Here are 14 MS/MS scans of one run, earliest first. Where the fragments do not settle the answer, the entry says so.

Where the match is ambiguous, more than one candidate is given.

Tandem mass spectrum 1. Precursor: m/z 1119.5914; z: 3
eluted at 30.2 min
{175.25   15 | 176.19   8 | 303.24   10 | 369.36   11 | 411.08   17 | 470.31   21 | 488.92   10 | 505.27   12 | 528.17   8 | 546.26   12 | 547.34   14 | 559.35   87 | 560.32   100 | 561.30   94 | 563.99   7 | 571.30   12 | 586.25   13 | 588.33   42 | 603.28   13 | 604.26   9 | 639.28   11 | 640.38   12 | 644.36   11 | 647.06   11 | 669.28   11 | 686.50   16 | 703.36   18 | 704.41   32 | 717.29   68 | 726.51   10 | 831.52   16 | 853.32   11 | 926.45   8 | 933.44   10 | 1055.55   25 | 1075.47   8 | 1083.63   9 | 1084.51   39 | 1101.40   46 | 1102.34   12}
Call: WVSADEILNAPNLRSPLVAESVRSYQTGQR
Assignment confidence: 0.25
Alternatives: LSDLFLRQFDHFDLRDSQISFLTLSGQR isolated at M+2, 0.10
Different peptides fit this precursor.
Labelled peaks, taking the likeliest candidate: y1+ (175.25) | y2+ (303.24) | b5+ (559.35) | y5-H2O+ (571.30)

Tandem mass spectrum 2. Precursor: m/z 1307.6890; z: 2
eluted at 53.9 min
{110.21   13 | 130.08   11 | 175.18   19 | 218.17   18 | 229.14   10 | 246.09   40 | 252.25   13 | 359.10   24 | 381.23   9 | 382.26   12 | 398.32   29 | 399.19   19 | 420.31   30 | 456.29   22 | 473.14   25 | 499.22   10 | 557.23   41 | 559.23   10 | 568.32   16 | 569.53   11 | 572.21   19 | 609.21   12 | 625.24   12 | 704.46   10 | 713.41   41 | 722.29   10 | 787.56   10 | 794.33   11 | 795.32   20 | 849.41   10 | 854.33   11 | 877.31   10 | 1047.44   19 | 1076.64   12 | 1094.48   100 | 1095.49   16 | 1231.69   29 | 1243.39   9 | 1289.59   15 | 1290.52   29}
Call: NMINVALNNGTLQHPVK[+57.0215]GVHTGSR
Assignment confidence: 0.35
Alternatives: none found
Labelled peaks: y1+ (175.18) | y4+ (420.31) | y5+ (557.23) | y7+ (713.41) | y10+ (1094.48) | y11+ (1231.69) | y14++ (787.56) | b2+ (246.09) | b3+ (359.10) | b4+ (473.14) | b5+ (572.21) | y10-H2O+ (1076.64) | b2-NH3+ (229.14) | b4-NH3+ (456.29) | b6-H2O+ (625.24) | a2+ (218.17) | H immonium (110.21) | y10+ iso1 (1095.49)

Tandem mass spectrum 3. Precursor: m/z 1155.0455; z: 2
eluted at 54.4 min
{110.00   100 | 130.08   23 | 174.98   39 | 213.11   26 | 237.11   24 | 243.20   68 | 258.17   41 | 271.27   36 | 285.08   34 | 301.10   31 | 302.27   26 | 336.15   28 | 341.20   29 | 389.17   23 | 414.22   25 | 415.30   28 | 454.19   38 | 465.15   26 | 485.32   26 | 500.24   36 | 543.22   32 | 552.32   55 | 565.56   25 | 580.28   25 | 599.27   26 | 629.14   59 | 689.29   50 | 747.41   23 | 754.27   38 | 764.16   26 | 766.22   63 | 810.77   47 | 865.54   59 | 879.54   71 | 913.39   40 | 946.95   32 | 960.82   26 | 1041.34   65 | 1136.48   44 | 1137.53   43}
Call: [+26.0157]-IMNDEHFQHGGTNIHYLEK
Assignment confidence: 0.90
Alternatives: none found
Explained intensity: 48%
Bonds covered: 10 of 18
Labelled peaks: y3+ (389.17) | y4+ (552.32) | y5+ (689.29) | b2+ (271.27) | b4+ (500.24) | b5+ (629.14) | b6+ (766.22) | b7+ (913.39) | b8+ (1041.34) | b13++ (754.27) | b15++ (879.54) | b16++ (960.82) | y1-NH3+ (130.08) | a2+ (243.20) | H immonium (110.00)

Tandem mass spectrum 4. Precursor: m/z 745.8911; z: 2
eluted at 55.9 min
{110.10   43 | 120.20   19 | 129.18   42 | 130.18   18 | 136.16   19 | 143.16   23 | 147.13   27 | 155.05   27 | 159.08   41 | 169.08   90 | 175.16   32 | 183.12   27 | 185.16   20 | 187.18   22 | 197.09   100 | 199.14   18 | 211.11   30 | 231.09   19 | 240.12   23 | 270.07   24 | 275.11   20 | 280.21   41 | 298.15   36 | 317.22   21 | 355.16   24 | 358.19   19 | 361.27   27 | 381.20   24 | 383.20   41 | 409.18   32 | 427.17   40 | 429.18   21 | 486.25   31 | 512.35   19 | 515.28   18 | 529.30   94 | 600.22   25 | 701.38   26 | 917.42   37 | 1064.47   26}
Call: [+26.0157]-VATEFSETAPATLK
Assignment confidence: 0.90
Alternatives: none found
Explained intensity: 52%
Bonds covered: 9 of 13
Labelled peaks: y1+ (147.13) | y3+ (361.27) | y5+ (529.30) | y6+ (600.22) | y7+ (701.38) | y9+ (917.42) | y10+ (1064.47) | b2+ (197.09) | b3+ (298.15) | b4+ (427.17) | y5-NH3+ (512.35) | b3-H2O+ (280.21) | b4-H2O+ (409.18) | a2+ (169.08) | a3+ (270.07) | F immonium (120.20)

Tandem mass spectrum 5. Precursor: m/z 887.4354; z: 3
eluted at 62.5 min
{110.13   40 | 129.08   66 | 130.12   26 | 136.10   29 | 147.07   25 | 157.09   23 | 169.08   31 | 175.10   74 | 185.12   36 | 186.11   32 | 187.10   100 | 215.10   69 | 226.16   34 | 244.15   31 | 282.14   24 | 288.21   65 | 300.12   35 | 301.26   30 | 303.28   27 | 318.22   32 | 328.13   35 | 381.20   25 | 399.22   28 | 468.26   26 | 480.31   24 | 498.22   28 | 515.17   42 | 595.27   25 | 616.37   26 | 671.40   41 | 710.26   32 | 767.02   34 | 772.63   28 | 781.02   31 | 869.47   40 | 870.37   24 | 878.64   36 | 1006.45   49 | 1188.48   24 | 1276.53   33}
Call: TLIASYPAIADN[+0.9840]MTGHC[+57.0215]NITPDRK
Assignment confidence: 0.45
Alternatives: TLIASYPAIADNMTGHC[+57.0215]N[+0.9840]ITPDRK, 0.30
Same sequence; the site is what is uncertain.
Labelled peaks, taking the likeliest candidate: y1+ (147.07) | y2+ (303.28) | y4+ (515.17) | y18++ (1006.45) | y18+++ (671.40) | b2+ (215.10) | b3+ (328.13) | b4+ (399.22) | y1-H2O+ (129.08) | y4-NH3+ (498.22) | b4-H2O+ (381.20) | b5-H2O+ (468.26) | a2+ (187.10) | a3+ (300.12) | y5+ or b12++ (616.37) | y13++ or y21-H2O+++ (772.63) | H immonium (110.13) | Y immonium (136.10)

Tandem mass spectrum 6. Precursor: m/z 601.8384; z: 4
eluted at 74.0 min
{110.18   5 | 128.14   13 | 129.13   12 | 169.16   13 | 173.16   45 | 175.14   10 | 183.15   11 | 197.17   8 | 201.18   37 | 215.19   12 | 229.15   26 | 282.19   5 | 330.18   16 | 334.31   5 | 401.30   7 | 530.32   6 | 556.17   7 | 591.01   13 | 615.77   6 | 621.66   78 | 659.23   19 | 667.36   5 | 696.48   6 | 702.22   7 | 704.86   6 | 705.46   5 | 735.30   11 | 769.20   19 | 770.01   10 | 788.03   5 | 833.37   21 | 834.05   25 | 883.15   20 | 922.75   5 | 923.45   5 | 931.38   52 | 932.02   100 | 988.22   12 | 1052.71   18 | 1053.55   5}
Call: VTVEIPVKELDRDEIHELIR isolated at M+1
Assignment confidence: 0.99
Alternatives: none found
Chemical formula: C106H179N29O34
Explained intensity: 63%
Bonds covered: 12 of 19
Organism: Salmonella phage
Labelled peaks: y1+ (175.14) | y3+ (401.30) | y4+ (530.32) | y5+ (667.36) | y5++ (334.31) | y9++ (591.01) | y11++ (704.86) | y13++ (833.37) | y13+++ (556.17) | y14++ (883.15) | y15++ (931.38) | y15+++ (621.66) | y16++ (988.22) | y16+++ (659.23) | y17++ (1052.71) | y17+++ (702.22) | y18+++ (735.30) | b2+ (201.18) | b4++ (215.19) | y15-H2O++ (922.75) | b2-H2O+ (183.15) | b3-H2O+ (282.19) | a2+ (173.16) | y19+++ or y12++ (769.20) | H immonium (110.18)

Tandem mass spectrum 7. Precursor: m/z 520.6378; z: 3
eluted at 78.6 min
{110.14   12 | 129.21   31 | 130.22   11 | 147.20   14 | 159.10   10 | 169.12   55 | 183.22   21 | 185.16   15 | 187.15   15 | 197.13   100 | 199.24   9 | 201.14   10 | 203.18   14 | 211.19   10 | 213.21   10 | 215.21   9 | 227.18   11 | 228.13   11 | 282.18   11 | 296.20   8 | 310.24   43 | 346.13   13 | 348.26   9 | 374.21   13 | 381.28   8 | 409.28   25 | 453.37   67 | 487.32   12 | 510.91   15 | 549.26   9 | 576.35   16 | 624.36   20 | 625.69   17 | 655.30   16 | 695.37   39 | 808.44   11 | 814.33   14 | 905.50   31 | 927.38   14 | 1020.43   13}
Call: [+26.0157]-LGIVMDPIAHINIK
Assignment confidence: 0.85
Alternatives: none found
Explained intensity: 73%
Bonds covered: 11 of 13
Labelled peaks: y1+ (147.20) | y3+ (374.21) | y4+ (487.32) | y5+ (624.36) | y6+ (695.37) | y6++ (348.26) | y7+ (808.44) | y8+ (905.50) | y8++ (453.37) | y9+ (1020.43) | y9++ (510.91) | y10++ (576.35) | y11++ (625.69) | b2+ (197.13) | b3+ (310.24) | b4+ (409.28) | b6+ (655.30) | y1-H2O+ (129.21) | a2+ (169.12) | a3+ (282.18) | a4+ (381.28) | H immonium (110.14)

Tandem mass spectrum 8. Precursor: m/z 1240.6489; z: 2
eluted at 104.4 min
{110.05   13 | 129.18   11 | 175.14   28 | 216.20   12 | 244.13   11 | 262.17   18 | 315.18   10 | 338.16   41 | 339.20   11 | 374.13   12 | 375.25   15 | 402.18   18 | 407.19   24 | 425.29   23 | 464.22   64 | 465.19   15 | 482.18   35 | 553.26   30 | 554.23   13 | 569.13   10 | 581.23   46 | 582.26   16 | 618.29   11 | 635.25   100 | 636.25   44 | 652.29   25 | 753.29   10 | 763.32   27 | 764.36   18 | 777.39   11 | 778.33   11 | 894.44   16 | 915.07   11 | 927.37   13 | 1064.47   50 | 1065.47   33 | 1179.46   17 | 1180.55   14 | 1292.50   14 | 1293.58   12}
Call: [-18.0106]-ELLSGVATNSAYLDGLMKPYLSR
Assignment confidence: 0.75
Alternatives: none found
Labelled peaks: y1+ (175.14) | y2+ (262.17) | y3+ (375.25) | y5+ (635.25) | y6+ (763.32) | y7+ (894.44) | y9+ (1064.47) | y10+ (1179.46) | y11+ (1292.50) | y16++ (915.07) | b3+ (338.16) | b4+ (425.29) | b5+ (482.18) | b6+ (581.23) | b7+ (652.29) | b8+ (753.29) | y2-H2O+ (244.13) | y5-NH3+ (618.29) | b4-H2O+ (407.19) | b5-H2O+ (464.22) | a6+ (553.26) | b5-H2O+ iso1 (465.19) | b6+ iso1 (582.26) | y5+ iso1 (636.25) | y9+ iso1 (1065.47) | y10+ iso1 (1180.55) | y11+ iso1 (1293.58)

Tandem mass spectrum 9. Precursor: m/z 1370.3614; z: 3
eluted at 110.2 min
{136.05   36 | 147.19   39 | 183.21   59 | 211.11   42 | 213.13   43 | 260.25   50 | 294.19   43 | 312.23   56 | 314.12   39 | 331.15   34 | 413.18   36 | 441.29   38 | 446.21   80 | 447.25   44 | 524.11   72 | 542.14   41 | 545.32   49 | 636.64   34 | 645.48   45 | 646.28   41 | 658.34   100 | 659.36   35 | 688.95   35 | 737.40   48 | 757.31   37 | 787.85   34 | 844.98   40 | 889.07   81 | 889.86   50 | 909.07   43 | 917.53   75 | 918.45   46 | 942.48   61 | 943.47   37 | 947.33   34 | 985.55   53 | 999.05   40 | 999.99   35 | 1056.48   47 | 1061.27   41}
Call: unassigned

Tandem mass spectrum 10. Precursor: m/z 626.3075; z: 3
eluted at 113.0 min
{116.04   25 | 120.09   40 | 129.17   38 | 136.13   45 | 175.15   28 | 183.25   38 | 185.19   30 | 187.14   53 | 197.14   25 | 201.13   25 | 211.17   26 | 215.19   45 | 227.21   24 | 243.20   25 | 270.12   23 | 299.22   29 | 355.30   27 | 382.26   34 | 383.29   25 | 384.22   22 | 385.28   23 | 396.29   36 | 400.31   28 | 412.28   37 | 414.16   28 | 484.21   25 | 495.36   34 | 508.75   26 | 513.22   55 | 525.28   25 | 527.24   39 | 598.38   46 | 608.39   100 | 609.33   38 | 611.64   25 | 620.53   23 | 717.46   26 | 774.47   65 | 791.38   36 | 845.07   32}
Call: unknown

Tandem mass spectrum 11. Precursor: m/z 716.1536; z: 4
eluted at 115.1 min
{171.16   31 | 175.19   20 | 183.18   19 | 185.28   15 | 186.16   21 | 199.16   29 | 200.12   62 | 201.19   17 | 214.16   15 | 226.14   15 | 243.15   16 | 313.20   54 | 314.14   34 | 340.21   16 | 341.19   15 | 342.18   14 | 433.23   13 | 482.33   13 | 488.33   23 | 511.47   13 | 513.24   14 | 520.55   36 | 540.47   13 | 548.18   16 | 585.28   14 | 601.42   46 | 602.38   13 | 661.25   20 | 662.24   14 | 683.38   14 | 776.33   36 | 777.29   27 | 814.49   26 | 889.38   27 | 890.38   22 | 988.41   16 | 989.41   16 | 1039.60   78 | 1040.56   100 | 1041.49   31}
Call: AQILQQ[+0.9840]AGTSVLAQANQVPQNVLSLLR
Assignment confidence: 0.35
Alternatives: AQILQ[+0.9840]QAGTSVLAQANQVPQNVLSLLR, 0.25; AQILQQAGTSVLAQAN[+0.9840]QVPQNVLSLLR, 0.10; AQILQQAGTSVLAQ[+0.9840]ANQVPQNVLSLLR, 0.05
Same sequence; the site is what is uncertain.
Labelled peaks, taking the likeliest candidate: y1+ (175.19) | y4+ (488.33) | y5+ (601.42) | y7+ (814.49) | y9+ (1039.60) | y9++ (520.55) | b2+ (200.12) | b3+ (313.20) | b6+ (683.38) | b2-NH3+ (183.18) | y5+ iso1 (602.38)

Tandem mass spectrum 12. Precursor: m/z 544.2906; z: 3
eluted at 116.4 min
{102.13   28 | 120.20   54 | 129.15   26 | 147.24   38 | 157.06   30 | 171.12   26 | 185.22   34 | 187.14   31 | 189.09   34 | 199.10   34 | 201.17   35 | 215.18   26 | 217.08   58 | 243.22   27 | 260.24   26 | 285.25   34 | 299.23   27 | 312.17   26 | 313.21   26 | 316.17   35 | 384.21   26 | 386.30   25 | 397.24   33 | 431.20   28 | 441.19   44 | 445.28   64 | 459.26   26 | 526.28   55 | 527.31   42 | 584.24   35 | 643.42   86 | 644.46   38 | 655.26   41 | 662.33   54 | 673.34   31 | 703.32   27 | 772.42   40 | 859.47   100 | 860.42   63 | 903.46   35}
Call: no confident match

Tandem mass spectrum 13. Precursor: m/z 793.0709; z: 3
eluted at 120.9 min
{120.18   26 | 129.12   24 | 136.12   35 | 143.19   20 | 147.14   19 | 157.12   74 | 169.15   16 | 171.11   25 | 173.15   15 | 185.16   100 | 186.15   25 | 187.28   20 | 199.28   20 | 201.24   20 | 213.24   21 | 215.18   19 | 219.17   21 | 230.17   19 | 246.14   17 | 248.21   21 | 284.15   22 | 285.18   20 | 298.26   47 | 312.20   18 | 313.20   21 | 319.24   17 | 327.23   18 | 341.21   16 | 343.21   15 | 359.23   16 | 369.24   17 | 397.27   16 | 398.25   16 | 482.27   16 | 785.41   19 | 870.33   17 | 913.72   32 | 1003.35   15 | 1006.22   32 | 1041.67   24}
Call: AILAWAEENMHAPKMGKQHGR isolated at M+2
Assignment confidence: 0.65
Alternatives: none found
Labelled peaks: y5++ (313.20) | b2+ (185.16) | b3+ (298.26) | y2-NH3+ (215.18) | a2+ or y1-H2O+ (157.12) | y3+ or b4+ (369.24)

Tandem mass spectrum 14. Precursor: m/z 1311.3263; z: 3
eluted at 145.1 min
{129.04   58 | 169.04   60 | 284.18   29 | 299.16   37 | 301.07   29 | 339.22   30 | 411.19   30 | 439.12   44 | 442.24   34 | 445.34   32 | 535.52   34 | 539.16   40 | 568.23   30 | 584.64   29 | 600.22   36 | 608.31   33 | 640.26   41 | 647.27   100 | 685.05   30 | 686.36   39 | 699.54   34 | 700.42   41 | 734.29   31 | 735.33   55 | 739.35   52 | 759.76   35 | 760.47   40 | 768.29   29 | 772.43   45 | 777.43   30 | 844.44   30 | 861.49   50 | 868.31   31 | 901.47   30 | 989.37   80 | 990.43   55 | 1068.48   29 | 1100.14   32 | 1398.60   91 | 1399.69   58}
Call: DGKPLEVEVTLDSNTSSSASAEMIAPALQGATLSDGQLK isolated at M+1
Assignment confidence: 0.90
Alternatives: none found
Chemical formula: C165H276N44O64S
Explained intensity: 51%
Bonds covered: 12 of 38
Labelled peaks: y4+ (445.34) | y6+ (647.27) | y7+ (760.47) | y8+ (861.49) | y10+ (989.37) | y14+ (1398.60) | y15++ (735.33) | b3+ (301.07) | b6+ (640.26) | b7+ (739.35) | b8+ (868.31) | b10+ (1068.48) | y1-H2O+ (129.04) | y8-NH3+ (844.44) | b3-NH3+ (284.18) | y10+ iso1 (990.43) | y14+ iso1 (1399.69)

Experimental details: The sample was taken from Salmonella phage SPN3US. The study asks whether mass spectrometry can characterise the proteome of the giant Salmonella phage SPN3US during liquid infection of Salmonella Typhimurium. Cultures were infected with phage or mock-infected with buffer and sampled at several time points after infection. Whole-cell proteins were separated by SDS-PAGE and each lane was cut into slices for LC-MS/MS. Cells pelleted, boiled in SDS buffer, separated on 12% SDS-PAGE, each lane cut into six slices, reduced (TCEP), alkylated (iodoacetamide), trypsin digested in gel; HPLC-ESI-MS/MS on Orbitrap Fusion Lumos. Recorded for this sample: material: cells; medium: M9CA medium with glucose. Proteolytic enzyme: trypsin. Spectra from Orbitrap Fusion Lumos. Expect fragment mass errors of up to 0.5 m/z.